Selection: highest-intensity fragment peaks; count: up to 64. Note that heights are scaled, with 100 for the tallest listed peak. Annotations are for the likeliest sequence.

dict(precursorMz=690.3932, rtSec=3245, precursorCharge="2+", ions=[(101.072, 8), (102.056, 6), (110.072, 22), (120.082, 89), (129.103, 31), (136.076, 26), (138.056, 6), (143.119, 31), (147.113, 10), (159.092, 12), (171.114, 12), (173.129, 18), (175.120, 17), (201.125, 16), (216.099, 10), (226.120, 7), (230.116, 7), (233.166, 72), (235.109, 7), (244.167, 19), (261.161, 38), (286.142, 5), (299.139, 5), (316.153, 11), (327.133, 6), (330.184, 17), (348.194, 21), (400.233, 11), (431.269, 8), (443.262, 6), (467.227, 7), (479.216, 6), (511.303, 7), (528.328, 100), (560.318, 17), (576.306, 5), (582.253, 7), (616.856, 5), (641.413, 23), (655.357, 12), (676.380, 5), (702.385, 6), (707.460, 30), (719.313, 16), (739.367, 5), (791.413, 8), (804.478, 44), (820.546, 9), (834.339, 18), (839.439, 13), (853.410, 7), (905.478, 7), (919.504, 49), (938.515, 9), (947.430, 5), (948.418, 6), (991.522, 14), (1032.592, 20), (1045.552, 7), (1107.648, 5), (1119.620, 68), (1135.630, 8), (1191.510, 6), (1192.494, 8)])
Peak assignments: immonium Q (101.072), immonium F (120.082), y1-H2O (129.103), immonium Y (136.076), y1 (147.113), internal-LS-CO (173.129), internal-LS (201.125), internal-PQ (226.120), a2 (233.166), b2 (261.161), internal-SLD (316.153), b3-H2O (330.184), b3 (348.194), b4-H2O (443.262), internal-SLDY (479.216), y4-NH3 (511.303), y4 (528.328), y9(2+) (560.318), b5 (576.306), y10(2+) (616.856), y5 (641.413), b6 (739.367), y6 (804.478), y7 (919.504), y8 (1032.592), y9 (1119.620)
Ranking:
  FLSLDYIPQRK (confidence 99%)
Mods: none
Formula: C65H102N16O17
Precursor error: +7.9 ppm
Explained intensity: 64%
Cleavages seen: 8 of 10
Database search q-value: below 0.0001
Source protein: Caspase-8 (CASP8, Q14790)
Taxon: Homo sapiens
Another precursor seems to contribute: LGFTQSQIDEIDHDYER, 3+, precursor 689.32. Ions: b2 (171.114), y1 (175.120), y3 (467.227), y4 (582.253), y5 (719.313), y6 (834.339), y7 (947.430)

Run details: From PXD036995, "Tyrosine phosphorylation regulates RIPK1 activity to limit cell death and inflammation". Derived from Homo sapiens. Experimental condition: strain: HEK293T; material: cells; genotype: overexpression of Flag-tagged human RIPK1; treatment: anti-Flag pull-down of Flag-RIPK1; extract: anti-Flag immunoprecipitate, in-gel tryptic digest. enzyme=trypsin. Instrument = Orbitrap Fusion; fragmentation = HCD.